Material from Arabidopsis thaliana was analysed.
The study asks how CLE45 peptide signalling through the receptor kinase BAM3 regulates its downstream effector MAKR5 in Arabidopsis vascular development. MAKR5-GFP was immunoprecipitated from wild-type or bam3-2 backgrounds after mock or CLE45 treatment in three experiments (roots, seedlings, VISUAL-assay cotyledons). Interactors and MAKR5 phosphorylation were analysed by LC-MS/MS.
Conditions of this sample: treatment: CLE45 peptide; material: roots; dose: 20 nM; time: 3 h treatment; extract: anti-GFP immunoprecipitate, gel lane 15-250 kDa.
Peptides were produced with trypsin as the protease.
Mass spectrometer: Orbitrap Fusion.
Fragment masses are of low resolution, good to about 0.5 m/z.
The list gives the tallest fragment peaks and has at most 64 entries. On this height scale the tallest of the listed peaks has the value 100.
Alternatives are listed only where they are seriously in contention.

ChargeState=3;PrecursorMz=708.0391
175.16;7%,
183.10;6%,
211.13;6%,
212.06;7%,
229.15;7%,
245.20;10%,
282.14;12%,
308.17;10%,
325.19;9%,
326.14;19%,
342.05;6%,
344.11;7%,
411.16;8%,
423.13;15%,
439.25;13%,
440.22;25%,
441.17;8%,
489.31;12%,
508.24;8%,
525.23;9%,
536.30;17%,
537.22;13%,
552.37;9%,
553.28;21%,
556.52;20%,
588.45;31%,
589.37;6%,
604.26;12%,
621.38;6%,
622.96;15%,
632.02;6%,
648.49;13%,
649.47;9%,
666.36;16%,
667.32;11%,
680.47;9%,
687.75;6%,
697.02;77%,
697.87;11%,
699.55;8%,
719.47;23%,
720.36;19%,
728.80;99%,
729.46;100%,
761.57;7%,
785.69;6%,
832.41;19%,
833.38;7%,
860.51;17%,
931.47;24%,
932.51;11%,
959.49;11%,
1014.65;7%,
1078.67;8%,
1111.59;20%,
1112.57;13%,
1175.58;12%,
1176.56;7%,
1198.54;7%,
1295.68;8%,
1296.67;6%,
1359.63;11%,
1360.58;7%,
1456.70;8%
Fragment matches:
* 175.16 = y1
* 489.31 = y3
* 245.20 = y3 2+
* 604.26 = y4
* 719.47 = y5
* 832.41 = y6
* 931.47 = y7
* 1078.67 = y8
* 1175.58 = y9
* 588.45 = y9 2+
* 1359.63 = y11
* 680.47 = y11 2+
* 1456.70 = y12
* 728.80 = y12 2+
* 785.69 = y13 2+
* 212.06 = b2
* 325.19 = b3
* 440.22 = b4
* 553.28 = b5
* 666.36 = b6
* 860.51 = b8
* 622.96 = y10-H2O 2+
* 308.17 = b3-NH3
* 423.13 = b4-NH3
* 536.30 = b5-NH3
* 441.17 = b4 isotope
* 833.38 = y6 isotope
* 932.51 = y7 isotope
* 1176.56 = y9 isotope
* 1360.58 = y11 isotope
Proposed peptide: NPLDLLPPSPM[Oxidation]VLDDWKR (firm, 99%)
Modified residues: oxidation on M11; Elemental formula: C96H152N24O28S; Calculated mass: 2121.0929 Da; Error: +1.2 ppm; Share of listed intensity explained: 49%; Precursor neutral mass: 2121.095 Da